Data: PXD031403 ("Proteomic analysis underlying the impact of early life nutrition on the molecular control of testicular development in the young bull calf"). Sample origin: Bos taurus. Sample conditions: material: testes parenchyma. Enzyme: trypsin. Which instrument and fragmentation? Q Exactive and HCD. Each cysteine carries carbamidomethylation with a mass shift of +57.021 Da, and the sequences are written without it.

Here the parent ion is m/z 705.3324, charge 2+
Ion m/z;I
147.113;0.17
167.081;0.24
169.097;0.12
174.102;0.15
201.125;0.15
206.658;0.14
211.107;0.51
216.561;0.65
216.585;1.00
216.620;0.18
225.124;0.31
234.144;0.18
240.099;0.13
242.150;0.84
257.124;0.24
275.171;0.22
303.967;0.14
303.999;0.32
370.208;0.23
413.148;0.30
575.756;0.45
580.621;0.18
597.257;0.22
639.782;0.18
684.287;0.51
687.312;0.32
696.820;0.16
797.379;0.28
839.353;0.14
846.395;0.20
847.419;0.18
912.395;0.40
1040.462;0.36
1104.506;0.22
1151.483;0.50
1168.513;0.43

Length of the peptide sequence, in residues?
Residue count: 12.

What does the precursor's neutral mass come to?
It is 1408.650 Da, since (m/z − 1.00728) × 2 gives that value.

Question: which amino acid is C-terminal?
K, that is, lysine.

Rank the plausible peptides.
1. LQQQDLSSEM(+15.99)SK (confident, 99%)

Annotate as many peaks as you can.
m/z 147.113: y1
m/z 234.144: y2
m/z 597.257: y5
m/z 684.287: y6
m/z 797.379: y7
m/z 912.395: y8
m/z 1040.462: y9
m/z 1168.513: y10
m/z 242.150: b2
m/z 370.208: b3
m/z 1151.483: y10-NH3
m/z 575.756: y10-H2O 2+
m/z 639.782: y11-H2O 2+
m/z 225.124: b2-NH3
m/z 696.820: precursor-NH3 2+
m/z 201.125: internal LS
m/z 257.124: internal QQ

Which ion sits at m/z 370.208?
m/z 370.208 is identified as b3, representing the first 3 residues (LQQ), charge 1+.